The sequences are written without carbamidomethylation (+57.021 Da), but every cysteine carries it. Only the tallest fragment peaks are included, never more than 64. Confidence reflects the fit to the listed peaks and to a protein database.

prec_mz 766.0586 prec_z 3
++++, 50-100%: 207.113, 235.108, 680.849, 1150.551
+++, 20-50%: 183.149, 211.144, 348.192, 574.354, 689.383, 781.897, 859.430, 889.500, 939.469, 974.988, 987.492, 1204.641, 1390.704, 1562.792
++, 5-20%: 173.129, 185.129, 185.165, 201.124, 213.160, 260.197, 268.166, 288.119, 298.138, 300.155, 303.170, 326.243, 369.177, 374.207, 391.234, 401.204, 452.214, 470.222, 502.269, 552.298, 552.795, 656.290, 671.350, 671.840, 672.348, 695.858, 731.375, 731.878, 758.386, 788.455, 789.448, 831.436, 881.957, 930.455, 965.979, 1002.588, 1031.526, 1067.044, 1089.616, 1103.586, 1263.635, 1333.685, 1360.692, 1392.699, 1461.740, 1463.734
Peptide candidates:
#1 YALADTVTAGEDSITVDGKEIK, probability 99%
Mods: none | Theoretical neutral mass: 2295.1482 Da | Matched intensity: 57% | Bond coverage: 18 of 21 | Precursor neutral mass: 2295.154 Da
Interpreted peaks: 173.129 (int TV-CO), 185.129 (int AL), 201.124 (int TV), 207.113 (a2), 235.108 (b2), 260.197 (y2), 288.119 (int ADT), 300.155 (int LAD), 348.192 (b3), 401.204 (int LADT), 574.354 (y5), 689.383 (y6), 695.858 (y13++), 731.375 (y14++), 731.878 (y14++ iso1), 781.897 (y15++), 788.455 (y7), 831.436 (y16++), 881.957 (y17++), 889.500 (y8), 939.469 (y18++), 965.979 (y19-H2O++), 974.988 (y19++), 1002.588 (y9), 1031.526 (y20++), 1067.044 (y21++), 1089.616 (y10), 1204.641 (y11), 1333.685 (y12), 1390.704 (y13), 1461.740 (y14), 1562.792 (y15)

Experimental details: The digest was prepared with trypsin.